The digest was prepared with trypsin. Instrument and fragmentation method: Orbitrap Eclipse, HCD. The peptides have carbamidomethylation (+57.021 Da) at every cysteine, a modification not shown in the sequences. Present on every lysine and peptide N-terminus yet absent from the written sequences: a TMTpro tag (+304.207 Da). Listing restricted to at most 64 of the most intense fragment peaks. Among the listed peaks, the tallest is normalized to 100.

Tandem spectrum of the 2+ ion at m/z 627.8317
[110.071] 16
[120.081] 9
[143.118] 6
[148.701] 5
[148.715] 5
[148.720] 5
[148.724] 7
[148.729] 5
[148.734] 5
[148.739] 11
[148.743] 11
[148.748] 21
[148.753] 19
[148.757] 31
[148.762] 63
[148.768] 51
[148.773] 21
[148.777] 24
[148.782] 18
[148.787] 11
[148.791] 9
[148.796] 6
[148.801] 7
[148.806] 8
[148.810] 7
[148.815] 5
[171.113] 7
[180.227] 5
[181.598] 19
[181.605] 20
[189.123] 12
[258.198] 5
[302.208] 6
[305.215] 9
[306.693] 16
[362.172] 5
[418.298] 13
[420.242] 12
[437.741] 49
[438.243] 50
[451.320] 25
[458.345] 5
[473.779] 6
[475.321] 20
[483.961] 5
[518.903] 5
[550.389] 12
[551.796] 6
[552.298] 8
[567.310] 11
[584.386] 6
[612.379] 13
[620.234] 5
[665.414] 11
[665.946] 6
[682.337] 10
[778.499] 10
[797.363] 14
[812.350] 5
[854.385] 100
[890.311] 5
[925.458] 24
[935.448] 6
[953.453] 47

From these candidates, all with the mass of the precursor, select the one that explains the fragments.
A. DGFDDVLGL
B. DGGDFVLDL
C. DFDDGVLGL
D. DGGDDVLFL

Selected: C, DFDDGVLGL. Matching the b and y ions to the spectrum gives 5 for A, 1 for B, 8 for C and 1 for D.

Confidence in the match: very strong, 99%
Marked peaks: F immonium = 120.081 | y2-18 = 171.113 | y2 = 189.123 | y3 = 302.208 | tag ion = 305.215 | b1 = 420.242 | b2 = 567.310 | b3 = 682.337 | b4 = 797.363 | b5 = 854.385 | a6 = 925.458 | b6-18 = 935.448 | b6 = 953.453